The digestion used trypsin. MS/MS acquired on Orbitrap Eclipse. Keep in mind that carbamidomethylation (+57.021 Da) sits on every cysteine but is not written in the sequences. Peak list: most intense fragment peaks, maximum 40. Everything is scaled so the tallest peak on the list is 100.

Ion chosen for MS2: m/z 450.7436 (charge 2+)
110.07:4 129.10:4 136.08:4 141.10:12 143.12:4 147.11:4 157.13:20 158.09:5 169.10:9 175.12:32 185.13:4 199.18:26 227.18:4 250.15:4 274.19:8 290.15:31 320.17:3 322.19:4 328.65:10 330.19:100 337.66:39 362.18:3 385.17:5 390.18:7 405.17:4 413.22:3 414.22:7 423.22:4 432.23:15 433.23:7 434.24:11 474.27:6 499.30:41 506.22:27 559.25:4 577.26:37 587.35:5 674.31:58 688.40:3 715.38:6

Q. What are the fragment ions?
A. 674.31 -> y6, 337.66 -> y6^2, 577.26 -> y5, 175.12 -> y1, 290.15 -> y2, 506.22 -> y4, 199.18 -> a2, 141.10 -> internal PA-CO, 328.65 -> y6-H2O^2, 169.10 -> internal PA, 158.09 -> y1-NH3, 385.17 -> internal PATD, 227.18 -> b2, 405.17 -> y3, 559.25 -> y5-H2O

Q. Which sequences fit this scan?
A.
* LLPATDDR [0.99]

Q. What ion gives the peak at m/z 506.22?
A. The ion observed at m/z 506.22 is y4. It represents the last 4 residues (TDDR), charge 1+.